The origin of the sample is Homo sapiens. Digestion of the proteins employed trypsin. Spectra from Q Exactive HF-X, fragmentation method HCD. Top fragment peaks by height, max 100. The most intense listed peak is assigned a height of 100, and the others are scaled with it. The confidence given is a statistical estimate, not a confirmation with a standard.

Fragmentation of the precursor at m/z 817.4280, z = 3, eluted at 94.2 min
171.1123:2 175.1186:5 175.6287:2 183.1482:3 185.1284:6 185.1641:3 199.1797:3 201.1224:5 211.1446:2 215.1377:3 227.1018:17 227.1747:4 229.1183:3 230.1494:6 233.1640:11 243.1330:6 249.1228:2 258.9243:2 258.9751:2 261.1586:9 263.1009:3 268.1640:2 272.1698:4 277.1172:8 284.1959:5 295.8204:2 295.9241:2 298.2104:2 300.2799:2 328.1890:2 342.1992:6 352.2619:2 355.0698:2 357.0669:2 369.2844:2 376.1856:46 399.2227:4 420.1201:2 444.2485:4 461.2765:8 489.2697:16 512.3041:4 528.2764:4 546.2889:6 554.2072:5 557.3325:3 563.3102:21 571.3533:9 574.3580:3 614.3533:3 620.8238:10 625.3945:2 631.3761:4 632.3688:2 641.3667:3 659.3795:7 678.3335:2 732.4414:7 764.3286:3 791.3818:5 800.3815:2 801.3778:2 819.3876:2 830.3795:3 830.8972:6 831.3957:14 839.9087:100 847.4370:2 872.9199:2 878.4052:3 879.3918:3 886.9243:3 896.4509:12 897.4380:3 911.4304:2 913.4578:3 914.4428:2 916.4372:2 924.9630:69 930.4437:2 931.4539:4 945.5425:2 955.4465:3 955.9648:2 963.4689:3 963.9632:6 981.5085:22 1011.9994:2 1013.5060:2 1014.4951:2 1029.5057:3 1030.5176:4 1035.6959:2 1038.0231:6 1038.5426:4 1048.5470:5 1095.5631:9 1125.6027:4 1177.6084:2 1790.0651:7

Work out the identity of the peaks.
m/z 175.1186: y1
m/z 272.1698: y2
m/z 571.3533: y5
m/z 1125.6027: y9
m/z 563.3102: y9(2+)
m/z 620.8238: y10(2+)
m/z 678.3335: y11(2+)
m/z 791.3818: y13(2+)
m/z 839.9087: y14(2+)
m/z 896.4509: y15(2+)
m/z 924.9630: y16(2+)
m/z 981.5085: y17(2+)
m/z 1095.5631: y19(2+)
m/z 261.1586: b2
m/z 376.1856: b3
m/z 489.2697: b4
m/z 659.3795: b6
m/z 830.8972: y14-H2O(2+)
m/z 831.3957: y14-NH3(2+)
m/z 641.3667: b6-H2O
m/z 931.4539: b16-H2O(2+)
m/z 233.1640: a2
m/z 461.2765: a4
m/z 631.3761: a6
m/z 171.1123: internal IG
m/z 183.1482: internal LP-CO
m/z 199.1797: internal LI-CO
m/z 201.1224: internal SL
m/z 211.1446: internal LP
m/z 227.1018: internal PE
m/z 227.1747: internal LI
m/z 229.1183: internal DL
m/z 263.1009: internal FD
m/z 268.1640: internal GLP
m/z 284.1959: internal LIG
m/z 342.1992: internal DLI
m/z 399.2227: internal DLIG
m/z 554.2072: internal PPEDD

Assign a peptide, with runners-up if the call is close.
IFDLIGLPPEDDWPRDVSLPR
Assignment confidence: 99%
Next best: none

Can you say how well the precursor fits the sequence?
theoretical_mz=817.4287; error=-0.8 ppm.